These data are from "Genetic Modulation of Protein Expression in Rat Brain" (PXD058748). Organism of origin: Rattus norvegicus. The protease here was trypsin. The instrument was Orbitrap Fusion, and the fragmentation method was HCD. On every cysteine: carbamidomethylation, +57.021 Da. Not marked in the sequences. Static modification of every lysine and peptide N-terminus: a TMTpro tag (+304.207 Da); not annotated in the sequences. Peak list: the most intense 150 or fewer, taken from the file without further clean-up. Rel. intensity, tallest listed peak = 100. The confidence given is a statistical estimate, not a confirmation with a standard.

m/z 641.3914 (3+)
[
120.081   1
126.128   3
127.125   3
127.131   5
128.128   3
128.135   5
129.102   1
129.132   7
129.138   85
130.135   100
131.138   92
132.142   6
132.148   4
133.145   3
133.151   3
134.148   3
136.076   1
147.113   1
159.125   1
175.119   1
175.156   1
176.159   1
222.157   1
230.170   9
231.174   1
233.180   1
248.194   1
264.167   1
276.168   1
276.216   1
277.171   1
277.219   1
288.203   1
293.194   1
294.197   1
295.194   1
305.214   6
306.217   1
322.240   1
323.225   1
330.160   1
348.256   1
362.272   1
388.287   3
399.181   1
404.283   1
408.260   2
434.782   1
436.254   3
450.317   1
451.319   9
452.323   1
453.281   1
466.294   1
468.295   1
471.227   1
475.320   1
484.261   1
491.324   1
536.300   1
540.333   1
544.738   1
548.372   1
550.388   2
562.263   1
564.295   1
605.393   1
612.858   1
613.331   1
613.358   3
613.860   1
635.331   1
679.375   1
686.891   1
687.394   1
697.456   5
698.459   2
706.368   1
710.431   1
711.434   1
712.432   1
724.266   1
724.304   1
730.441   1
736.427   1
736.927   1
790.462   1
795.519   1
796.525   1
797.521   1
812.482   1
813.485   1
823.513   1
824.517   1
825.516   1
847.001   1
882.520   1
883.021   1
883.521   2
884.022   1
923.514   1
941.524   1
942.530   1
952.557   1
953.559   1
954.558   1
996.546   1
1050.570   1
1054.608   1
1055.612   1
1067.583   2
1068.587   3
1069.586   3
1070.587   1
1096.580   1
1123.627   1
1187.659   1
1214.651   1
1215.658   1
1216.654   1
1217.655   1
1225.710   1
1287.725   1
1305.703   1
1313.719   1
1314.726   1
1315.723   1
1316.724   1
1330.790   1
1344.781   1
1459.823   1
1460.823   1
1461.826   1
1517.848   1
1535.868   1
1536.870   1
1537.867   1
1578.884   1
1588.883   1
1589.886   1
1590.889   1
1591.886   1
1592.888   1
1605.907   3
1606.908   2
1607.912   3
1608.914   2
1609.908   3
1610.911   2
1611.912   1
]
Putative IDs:
1) MKLEDFVK (firm)
Bond coverage: 7 of 7
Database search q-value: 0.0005
From protein: IQ motif and SEC7 domain-containing protein 1 (Iqsec1, A0A0G2JUG7)
Observed mass: 1921.152 Da
Order not fixed by the main ion series: none
Marked peaks: 130.135 [reporter], 131.138 [reporter], 129.138 [reporter], 451.319 [y1], 129.132 [reporter], 132.142 [reporter], 305.214 [intact tag], 128.135 [reporter], 697.456 [y3], 127.131 [reporter], 132.148 [reporter], 126.128 [reporter], 127.125 [reporter], 133.145 [reporter], 613.358 [b5^2], 128.128 [reporter], 436.254 [b1], 133.151 [reporter], 134.148 [reporter], 550.388 [y2], 698.459 [y3+i], 408.260 [a1], 120.081 [Imm-F], 812.482 [y4], 452.323 [y1+i], 1225.710 [b5], 613.860 [b5^2+i], 941.524 [y5], 1054.608 [y6], 686.891 [b6^2], 434.782 [b2^2], 491.324 [b3^2], 813.485 [y4+i], 306.217 [intact tag+i], 687.394 [b6^2+i], 923.514 [y5-H2O], 1055.612 [y6+i], 790.462 [int(KLED)], 736.427 [b7^2], 942.530 [y5+i], 736.927 [b7^2+i]